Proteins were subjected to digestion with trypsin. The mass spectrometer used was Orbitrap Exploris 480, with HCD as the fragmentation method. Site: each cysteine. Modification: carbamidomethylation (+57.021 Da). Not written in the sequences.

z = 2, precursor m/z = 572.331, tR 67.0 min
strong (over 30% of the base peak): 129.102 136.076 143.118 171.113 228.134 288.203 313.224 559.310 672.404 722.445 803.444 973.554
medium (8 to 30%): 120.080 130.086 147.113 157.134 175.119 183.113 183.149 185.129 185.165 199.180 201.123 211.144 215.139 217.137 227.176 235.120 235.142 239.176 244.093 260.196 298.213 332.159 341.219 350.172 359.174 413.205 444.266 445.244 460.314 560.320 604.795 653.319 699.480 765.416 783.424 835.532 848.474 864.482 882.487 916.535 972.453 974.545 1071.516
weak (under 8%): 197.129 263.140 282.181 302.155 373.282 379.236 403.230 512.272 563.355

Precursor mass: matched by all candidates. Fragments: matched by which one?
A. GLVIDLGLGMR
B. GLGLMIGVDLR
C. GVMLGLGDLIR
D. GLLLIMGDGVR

B, i.e. GLGLMIGVDLR. Matched b and y ions by option: 3 for A, 10 for B, 2 for C and 3 for D.

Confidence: 0.99
Matched peaks:
175.119,y1
288.203,y2
403.230,y3
672.404,y6
803.444,y7
916.535,y8
973.554,y9
171.113,b2
228.134,b3
341.219,b4
143.118,a2
313.224,a4
302.155,int GLM